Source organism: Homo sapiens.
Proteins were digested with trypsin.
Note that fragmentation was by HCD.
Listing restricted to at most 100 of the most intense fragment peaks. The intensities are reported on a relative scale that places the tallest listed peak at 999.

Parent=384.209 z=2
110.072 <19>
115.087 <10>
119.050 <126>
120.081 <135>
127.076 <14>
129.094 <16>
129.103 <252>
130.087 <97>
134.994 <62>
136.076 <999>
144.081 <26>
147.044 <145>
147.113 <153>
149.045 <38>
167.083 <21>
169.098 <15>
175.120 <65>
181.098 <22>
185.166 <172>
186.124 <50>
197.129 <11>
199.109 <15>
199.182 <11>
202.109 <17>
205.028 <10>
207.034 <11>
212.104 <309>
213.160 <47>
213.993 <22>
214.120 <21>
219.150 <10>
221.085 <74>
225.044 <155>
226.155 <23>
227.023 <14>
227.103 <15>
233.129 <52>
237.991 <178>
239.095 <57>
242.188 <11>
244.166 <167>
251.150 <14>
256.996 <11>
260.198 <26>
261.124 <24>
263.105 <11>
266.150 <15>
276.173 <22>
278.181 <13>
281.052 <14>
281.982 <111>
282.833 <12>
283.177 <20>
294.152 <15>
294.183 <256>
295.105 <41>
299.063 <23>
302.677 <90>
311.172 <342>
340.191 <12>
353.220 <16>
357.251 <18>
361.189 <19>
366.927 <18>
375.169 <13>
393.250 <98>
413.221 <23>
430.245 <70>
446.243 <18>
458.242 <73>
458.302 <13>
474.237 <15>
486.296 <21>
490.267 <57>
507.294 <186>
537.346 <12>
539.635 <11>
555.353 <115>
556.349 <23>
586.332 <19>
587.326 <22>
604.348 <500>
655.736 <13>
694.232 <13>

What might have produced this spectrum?
YPNVFK
Confidence: confident, 98%
Next best: nothing close

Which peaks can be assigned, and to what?
| m/z | ion |
|---|---|
| 136.08 | imm(Y) |
| 604.35 | y5 |
| 311.17 | int. PNV |
| 212.10 | int. PN |
| 294.18 | y2 |
| 129.10 | y1-H2O |
| 507.29 | y4 |
| 147.11 | y1 |
| 120.08 | imm(F) |
| 393.25 | y3 |
| 130.09 | y1-NH3 |
| 302.68 | y5 2+ |
| 458.24 | int. PNVF |
| 490.27 | y4-NH3 |
| 233.13 | a2 |
| 186.12 | int. NV-CO |
| 261.12 | b2 |
| 276.17 | y2-H2O |
| 587.33 | y5-NH3 |
| 214.12 | int. NV |
| 361.19 | int. NVF |
| 446.24 | a4 |
| 474.24 | b4 |
| 375.17 | b3 |

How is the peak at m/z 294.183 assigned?
The signal at m/z 294.183 corresponds to y2, namely the last 2 residues (FK), charge 1+.

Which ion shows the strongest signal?
m/z 136.076 is due to imm(Y), that is, the immonium ion of tyrosine.

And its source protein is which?
S-adenosylhomocysteine hydrolase-like protein 1 (AHCYL1, O43865), residues 241 to 246.